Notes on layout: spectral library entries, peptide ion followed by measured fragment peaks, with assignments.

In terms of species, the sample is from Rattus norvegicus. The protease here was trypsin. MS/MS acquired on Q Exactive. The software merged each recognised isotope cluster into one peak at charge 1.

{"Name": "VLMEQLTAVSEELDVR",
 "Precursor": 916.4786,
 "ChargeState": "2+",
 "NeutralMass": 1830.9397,
 "ions": {"129.102": 82, "130.086": 43, "136.075": 165, "147.113": 34, "156.076": 136, "175.119": [184, "y1"], "181.097": 34, "183.112": 32, "183.149": 47, "185.092": 34, "185.165": [227, "a2"], "187.106": [42, "internal-VS"], "197.128": 36, "203.102": 34, "211.143": 59, "212.103": 38, "213.159": [386, "b2"], "216.097": 37, "216.659": 41, "216.677": 35, "217.136": [47, "internal-LM-CO"], "233.095": [48, "internal-ME-CO"], "235.118": 106, "240.097": [93, "internal-EQ-H2O"], "242.112": 74, "242.149": [66, "internal-QL"], "245.132": [68, "internal-LM"], "253.129": 134, "258.108": [102, "internal-EQ"], "261.090": [180, "internal-ME"], "274.186": [694, "y2"], "292.128": 46, "299.177": 51, "299.207": 34, "324.189": 36, "325.186": 47, "341.218": 32, "344.202": [104, "b3"], "389.144": 157, "445.248": [47, "a4"], "473.242": [34, "b4"], "501.179": 61, "502.232": [78, "internal-LMEQ"], "502.293": [46, "y4"], "572.218": 47, "631.335": [63, "y5"], "760.383": [47, "y6"], "794.361": 36, "795.367": 36, "847.412": [537, "y7"], "941.473": 213, "946.479": [366, "y8"], "994.482": 63, "999.480": 77, "1017.518": [479, "y9"], "1101.546": [43, "y10-NH3"], "1118.566": [999, "y10"], "1167.592": 37, "1231.649": [494, "y11"], "1341.707": [38, "y12-H2O"], "1342.679": [38, "y12-NH3"], "1359.705": [209, "y12"], "1488.750": [193, "y13"], "1619.777": [107, "y14"]}}
Estimated confidence: secure

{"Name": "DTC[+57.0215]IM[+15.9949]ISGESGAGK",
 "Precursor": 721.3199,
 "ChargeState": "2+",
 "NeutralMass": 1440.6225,
 "ions": {"110.071": 317, "119.141": 71, "120.080": 295, "128.330": 85, "129.102": [325, "y1-H2O"], "130.086": [134, "y1-NH3"], "133.043": [583, "C(cam) immonium"], "136.075": 278, "144.065": 94, "147.112": [322, "y1"], "158.092": 99, "159.045": 94, "167.311": 94, "171.076": 102, "173.128": 105, "175.118": 400, "193.097": 100, "199.070": [653, "b2-H2O"], "204.133": [194, "y2"], "216.098": [83, "internal-SGA"], "221.091": 114, "226.119": 96, "241.710": 83, "246.127": 174, "261.126": 95, "262.139": 686, "268.092": 207, "275.170": [112, "y3"], "286.102": 106, "288.201": 294, "294.180": 134, "313.115": 93, "318.143": 319, "332.189": [158, "y4"], "346.139": 999, "359.100": [324, "b3-H2O"], "366.966": 93, "375.222": 428, "377.110": [234, "b3"], "408.976": 355, "419.223": [261, "y5"], "468.197": 89, "486.060": 87, "540.871": 88, "541.904": 92, "545.017": 97, "579.313": 110, "580.312": 336, "587.029": 118, "605.280": [154, "y7"], "673.016": 88, "678.334": 135, "692.318": [386, "y8"], "711.810": 92, "712.319": 174, "805.399": [282, "y9"], "888.432": [312, "y10-CH4SO"], "952.432": [260, "y10"], "990.405": 99}}
Estimated confidence: secure